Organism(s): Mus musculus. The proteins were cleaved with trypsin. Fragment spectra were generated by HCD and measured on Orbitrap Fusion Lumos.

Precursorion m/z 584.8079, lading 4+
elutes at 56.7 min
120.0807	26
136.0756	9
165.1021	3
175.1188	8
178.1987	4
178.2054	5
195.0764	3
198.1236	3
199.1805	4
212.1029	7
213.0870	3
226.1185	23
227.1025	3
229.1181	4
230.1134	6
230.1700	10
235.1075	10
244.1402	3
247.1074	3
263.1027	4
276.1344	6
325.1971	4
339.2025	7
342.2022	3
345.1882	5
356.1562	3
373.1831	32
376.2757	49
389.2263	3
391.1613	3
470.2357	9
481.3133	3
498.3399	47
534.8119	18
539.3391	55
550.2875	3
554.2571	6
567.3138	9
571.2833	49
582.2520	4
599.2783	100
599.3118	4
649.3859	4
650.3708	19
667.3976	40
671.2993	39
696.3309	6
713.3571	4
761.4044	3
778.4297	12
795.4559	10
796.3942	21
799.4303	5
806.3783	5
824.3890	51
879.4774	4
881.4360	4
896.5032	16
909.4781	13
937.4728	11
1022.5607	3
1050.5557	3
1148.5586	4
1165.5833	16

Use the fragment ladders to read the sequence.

The neutral mass is 2335.202 Da for the 4+ precursor at m/z 584.8079.

With water plus a proton (19.018) as the starting point, the y ladder from the C-terminus reads:
y1 376.2757: +357.2579 = K(+229.16)
y2 539.3391: +163.0634 = Y
y3 667.3976: +128.0585 = Q
y4 795.4559: +128.0583 = Q
y5 896.5032: +101.0473 = T
From the last y ion up to MH+: 1439.71 = a gap, left open

b ions: N-terminus first, starting mass one proton (1.007):
b2 244.1402: +243.1329 = possibly R + S
b3 373.1831: +129.0429 = E
b4 470.2357: +97.0526 = P
b5 599.2783: +129.0426 = E
b6 696.3309: +97.0526 = P
b7 824.3890: +128.0581 = Q
b8 937.4728: +113.0838 = L/I
b9 1050.5557: +113.0829 = L/I
b10 1165.5833: +115.0276 = D

From b 1165.5833, y 896.5032 and the neutral mass: 275.13 = possibly F + Q

That gives [243.1329]EPEPQLLD[275.13]TQQYK(+229.16); these steps do not settle the rest. L is written for L/I.

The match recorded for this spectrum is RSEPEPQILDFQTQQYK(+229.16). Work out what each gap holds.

- RS: calculated 243.133, observed 243.1329
- FQ: calculated 275.127, observed 275.13
The peptide's calculated mass is 2335.201 Da.

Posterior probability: 99%
Identified fragments: 120.0807: F immonium; 136.0756: Y immonium; 198.1236: PQ-CO internal; 212.1029: QT-H2O internal; 226.1185: PQ internal; 227.1025: EP internal; 229.1181: LD internal; 230.1134: QT internal; 230.1700: cleaved tag; 235.1075: DF-CO internal; 244.1402: b2+; 263.1027: DF internal; 276.1344: FQ internal; 339.2025: PQI internal; 342.2022: ILD internal; 345.1882: a3+; 356.1562: b3-NH3+; 373.1831: b3+; 376.2757: y1+; 391.1613: DFQ internal; 470.2357: b4+; 539.3391: y2+; 567.3138: PQILD internal; 571.2833: a5+; 582.2520: b5-NH3+; 599.2783: b5+; 649.3859: y3-H2O+; 650.3708: y3-NH3+; 667.3976: y3+; 696.3309: b6+; 778.4297: y4-NH3+; 795.4559: y4+; 796.3942: a7+; 806.3783: b7-H2O+; 824.3890: b7+; 879.4774: y5-NH3+; 896.5032: y5+; 909.4781: a8+; 937.4728: b8+; 1022.5607: a9+; 1050.5557: b9+; 1148.5586: b10-NH3+; 1165.5833: b10+